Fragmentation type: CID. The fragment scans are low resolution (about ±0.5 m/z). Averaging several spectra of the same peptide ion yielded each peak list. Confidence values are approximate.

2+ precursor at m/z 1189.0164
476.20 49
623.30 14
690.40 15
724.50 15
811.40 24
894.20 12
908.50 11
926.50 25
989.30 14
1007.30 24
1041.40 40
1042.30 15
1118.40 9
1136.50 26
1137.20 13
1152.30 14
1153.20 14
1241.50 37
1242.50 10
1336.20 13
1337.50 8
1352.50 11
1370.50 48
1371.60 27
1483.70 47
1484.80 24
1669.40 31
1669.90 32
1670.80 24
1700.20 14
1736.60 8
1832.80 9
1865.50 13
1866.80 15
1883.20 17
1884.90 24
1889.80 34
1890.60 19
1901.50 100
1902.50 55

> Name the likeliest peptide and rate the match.
DSDAVGYWIEAEDDSTFFPGR (prob. 98%)

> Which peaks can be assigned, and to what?
y4 (476.20); y5 +F (623.30); y6 +T (724.50); y7 +S (811.40); y8 +D (926.50); y9 +D (1041.40); y11 +AE (1241.50); y12 +E (1370.50); y13 +I (1483.70); y14 +W (1669.90); y15 +Y (1832.80); y16 +G (1889.80); b8 (894.20); b9 +I (1007.30); b10 +E (1136.50); b17 (1901.50); y12-H2O (1352.50); b7-H2O (690.40); b9-H2O (989.30); b10-H2O (1118.40); b16-H2O (1736.60); y9 M+1 (1042.30); y11 M+1 (1242.50); y12 M+1 (1371.60); y13 M+1 (1484.80); y14 M+1 (1670.80); b17 M+1 (1902.50)

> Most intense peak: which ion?
m/z 1901.50 is identified as b17, representing the first 17 residues (DSDAVGYWIEAEDDSTF), charge 1+.